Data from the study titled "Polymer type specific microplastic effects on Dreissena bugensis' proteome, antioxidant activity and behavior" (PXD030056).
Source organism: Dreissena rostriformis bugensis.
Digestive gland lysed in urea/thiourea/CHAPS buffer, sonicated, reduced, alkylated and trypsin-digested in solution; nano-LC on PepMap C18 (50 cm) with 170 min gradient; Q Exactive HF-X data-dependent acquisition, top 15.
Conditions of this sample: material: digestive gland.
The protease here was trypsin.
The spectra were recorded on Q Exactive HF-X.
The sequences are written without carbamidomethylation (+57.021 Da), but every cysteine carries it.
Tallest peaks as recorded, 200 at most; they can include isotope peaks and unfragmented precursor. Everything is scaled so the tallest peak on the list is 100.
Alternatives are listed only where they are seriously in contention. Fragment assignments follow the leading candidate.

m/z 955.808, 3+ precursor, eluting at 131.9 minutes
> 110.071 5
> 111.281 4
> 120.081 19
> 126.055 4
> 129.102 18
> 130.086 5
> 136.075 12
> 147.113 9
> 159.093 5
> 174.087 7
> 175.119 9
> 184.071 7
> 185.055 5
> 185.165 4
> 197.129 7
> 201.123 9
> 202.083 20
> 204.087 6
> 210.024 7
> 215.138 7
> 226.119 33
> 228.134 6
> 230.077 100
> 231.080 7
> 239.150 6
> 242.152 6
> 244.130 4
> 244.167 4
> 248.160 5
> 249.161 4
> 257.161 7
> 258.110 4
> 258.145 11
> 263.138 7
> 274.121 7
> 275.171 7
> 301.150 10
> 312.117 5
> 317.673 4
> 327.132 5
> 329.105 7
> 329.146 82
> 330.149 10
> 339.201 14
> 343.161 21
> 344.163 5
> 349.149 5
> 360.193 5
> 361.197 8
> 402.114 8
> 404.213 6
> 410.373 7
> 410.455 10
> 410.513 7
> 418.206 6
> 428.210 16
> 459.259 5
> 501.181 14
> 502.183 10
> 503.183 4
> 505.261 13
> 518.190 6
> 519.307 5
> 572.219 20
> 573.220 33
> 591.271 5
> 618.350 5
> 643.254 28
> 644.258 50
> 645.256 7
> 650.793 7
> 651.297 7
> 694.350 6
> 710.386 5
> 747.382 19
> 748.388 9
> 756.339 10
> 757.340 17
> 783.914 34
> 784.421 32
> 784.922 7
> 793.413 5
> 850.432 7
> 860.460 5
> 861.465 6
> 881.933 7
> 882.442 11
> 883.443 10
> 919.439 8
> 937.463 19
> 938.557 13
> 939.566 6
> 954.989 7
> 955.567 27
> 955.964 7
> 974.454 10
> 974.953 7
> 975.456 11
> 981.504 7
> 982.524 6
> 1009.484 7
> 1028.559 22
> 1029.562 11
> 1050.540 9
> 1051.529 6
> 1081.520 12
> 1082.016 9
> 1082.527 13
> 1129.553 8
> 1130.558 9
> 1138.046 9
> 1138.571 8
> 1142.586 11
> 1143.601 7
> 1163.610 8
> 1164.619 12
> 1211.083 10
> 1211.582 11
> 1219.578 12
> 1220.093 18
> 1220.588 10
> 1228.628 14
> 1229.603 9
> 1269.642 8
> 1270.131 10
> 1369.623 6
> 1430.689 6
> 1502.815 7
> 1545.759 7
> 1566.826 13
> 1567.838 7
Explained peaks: 129.102 y1-H2O, 130.086 y1-NH3, 136.075 imm(Y), 147.113 y1, 202.083 a2, 230.077 b2, 231.080 b2 13C, 244.130 y4-H2O++, 257.161 y2-H2O, 258.145 y2-NH3, 275.171 y2, 301.150 a3, 312.117 b3-NH3, 329.146 b3, 330.149 b3 13C, 404.213 y3, 428.210 b4, 505.261 y4, 518.190 int(CLED), 591.271 b5, 618.350 y5, 747.382 y6, 748.388 y6 13C, 860.460 y7, 919.439 b15++, 974.454 y16++, 974.953 y16++ 13C, 975.456 y16++ 13C2, 1028.559 y9, 1029.562 y9 13C, 1081.520 y18++, 1082.016 y18++ 13C, 1082.527 y18++ 13C2, 1129.553 y19-NH3++, 1138.046 y19++, 1142.586 y10, 1211.083 y20-NH3++, 1211.582 y20-NH3++ 13C, 1219.578 y20++, 1545.759 y13
Assignment: NDVVYLTICLEDCKNPAIELTEQK
P(correct): 99%
Modified residues: only the fixed ones
Molecular formula: C123H201N31O43S2
Monoisotopic mass: 2864.3936 Da
Share of listed intensity explained: 38%
Cleavages seen: 16 of 23
Protein match: CS domain-containing protein (DPMN_059632, A0A9D4HGT2)
Residues: 19-42
Order not shown by the fragments: N1-D2, T7-I8, C9-E11, D12-K14, P16-A17